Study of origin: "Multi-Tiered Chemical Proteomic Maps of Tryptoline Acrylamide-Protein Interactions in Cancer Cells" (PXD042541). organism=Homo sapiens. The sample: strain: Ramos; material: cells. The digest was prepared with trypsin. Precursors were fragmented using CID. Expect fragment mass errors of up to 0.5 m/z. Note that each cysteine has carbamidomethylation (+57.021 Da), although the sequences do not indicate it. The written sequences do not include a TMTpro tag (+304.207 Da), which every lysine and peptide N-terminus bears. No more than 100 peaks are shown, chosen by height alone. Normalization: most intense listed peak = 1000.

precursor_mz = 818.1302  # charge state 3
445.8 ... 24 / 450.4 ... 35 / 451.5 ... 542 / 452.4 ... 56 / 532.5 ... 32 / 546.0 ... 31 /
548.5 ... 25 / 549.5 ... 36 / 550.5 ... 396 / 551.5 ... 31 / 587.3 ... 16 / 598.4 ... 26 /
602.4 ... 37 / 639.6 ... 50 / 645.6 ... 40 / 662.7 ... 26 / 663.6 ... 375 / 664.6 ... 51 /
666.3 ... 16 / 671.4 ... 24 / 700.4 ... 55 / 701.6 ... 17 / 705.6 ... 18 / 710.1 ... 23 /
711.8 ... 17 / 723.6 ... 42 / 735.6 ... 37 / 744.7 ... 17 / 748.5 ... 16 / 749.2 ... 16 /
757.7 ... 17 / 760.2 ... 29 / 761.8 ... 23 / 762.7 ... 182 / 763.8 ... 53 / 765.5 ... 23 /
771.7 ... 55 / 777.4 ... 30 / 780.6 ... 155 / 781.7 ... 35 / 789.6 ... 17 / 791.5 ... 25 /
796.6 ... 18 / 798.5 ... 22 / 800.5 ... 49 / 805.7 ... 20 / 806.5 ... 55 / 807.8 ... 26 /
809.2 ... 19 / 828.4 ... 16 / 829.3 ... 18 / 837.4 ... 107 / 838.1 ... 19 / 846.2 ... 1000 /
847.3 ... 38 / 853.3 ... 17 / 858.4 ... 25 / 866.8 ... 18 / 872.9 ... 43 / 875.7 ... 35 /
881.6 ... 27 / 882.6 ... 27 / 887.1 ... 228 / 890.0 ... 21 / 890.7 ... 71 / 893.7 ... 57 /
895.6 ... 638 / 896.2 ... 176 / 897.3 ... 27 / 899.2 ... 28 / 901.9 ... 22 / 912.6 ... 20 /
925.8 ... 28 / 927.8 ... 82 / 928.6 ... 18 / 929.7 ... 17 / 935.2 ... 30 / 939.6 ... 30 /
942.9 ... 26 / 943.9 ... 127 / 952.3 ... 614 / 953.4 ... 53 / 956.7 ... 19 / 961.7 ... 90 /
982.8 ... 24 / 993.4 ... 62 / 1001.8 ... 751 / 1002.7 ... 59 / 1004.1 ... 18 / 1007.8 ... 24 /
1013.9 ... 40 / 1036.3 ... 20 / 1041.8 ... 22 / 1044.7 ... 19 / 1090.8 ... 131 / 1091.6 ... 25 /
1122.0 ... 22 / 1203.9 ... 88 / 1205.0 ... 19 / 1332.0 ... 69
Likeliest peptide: QDQTLAELQNNMVLVK
Match confidence: 99%
PTMs: only the fixed ones | From protein: Kinesin-like protein KIF20A (KIF20A, O95235) | Protein's organism: Homo sapiens | Neutral mass: 2451.369 Da | Residues the ladder does not order: Q1-D2, Q3-T4
Ion assignments:
m/z 451.5: y1
m/z 452.4: y1 isotope
m/z 548.5: b2
m/z 550.5: y2
m/z 551.5: y2 isotope
m/z 663.6: y3
m/z 664.6: y3 isotope
m/z 762.7: y4
m/z 763.8: y4 isotope
m/z 777.4: b4
m/z 780.6: b11++
m/z 837.4: b12-H2O++
m/z 846.2: b12++
m/z 890.7: b5
m/z 893.7: y5
m/z 895.6: b13++
m/z 952.3: b14++
m/z 961.7: b6
m/z 1001.8: b15++
m/z 1007.8: y6
m/z 1090.8: b7
m/z 1091.6: b7 isotope
m/z 1203.9: b8
m/z 1205.0: b8 isotope
m/z 1332.0: b9